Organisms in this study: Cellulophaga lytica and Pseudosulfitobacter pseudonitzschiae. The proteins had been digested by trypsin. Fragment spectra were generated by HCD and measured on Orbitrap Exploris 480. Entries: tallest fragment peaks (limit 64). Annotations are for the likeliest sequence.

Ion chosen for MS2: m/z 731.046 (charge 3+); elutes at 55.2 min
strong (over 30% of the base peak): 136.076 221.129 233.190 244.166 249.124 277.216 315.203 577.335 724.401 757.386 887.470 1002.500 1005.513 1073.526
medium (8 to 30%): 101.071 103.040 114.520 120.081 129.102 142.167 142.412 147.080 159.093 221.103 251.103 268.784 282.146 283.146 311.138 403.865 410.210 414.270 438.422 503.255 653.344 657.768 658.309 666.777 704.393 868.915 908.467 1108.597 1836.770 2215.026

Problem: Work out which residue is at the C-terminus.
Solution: Lysine (K).

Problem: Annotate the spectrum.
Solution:
* 120.081 = imm F
* 129.102 = y1-H2O
* 136.076 = imm Y
* 159.093 = imm W
* 221.129 = a2
* 244.166 = y2
* 249.124 = b2
* 283.146 = int(YF-CO)
* 311.138 = int(YF)
* 315.203 = y3
* 410.210 = int(FYV)
* 414.270 = y4
* 503.255 = b8++
* 577.335 = y5
* 704.393 = b6
* 724.401 = y6
* 887.470 = y7
* 1002.500 = y8
* 1005.513 = b8
* 1073.526 = y9

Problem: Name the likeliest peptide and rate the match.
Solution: TFVKDIWDLADYFYVAPK (99%)